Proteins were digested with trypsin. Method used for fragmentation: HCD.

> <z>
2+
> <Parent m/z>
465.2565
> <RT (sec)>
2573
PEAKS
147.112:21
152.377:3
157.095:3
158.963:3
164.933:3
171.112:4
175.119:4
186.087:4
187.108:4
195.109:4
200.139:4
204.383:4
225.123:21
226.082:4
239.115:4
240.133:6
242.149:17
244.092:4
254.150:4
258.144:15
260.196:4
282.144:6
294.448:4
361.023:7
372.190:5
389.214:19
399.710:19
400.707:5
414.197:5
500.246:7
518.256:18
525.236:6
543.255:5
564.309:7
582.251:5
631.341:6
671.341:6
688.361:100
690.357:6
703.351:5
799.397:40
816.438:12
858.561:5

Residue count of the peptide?
8 residues long.

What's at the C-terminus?
Lysine (K).

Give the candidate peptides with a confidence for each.
IQGLENQK
Estimated confidence: 0.99

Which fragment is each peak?
688.361  y6
799.397  y7-NH3
147.112  y1
225.123  b2-NH3
389.214  y3
399.710  y7-H2O++
518.256  y4
242.149  b2
258.144  y2-NH3
500.246  y4-H2O
282.144  b3-NH3
631.341  y5
671.341  y6-NH3
414.197  internal GLEN
372.190  y3-NH3
171.112  internal GL
186.087  internal QG
244.092  internal EN
226.082  internal EN-H2O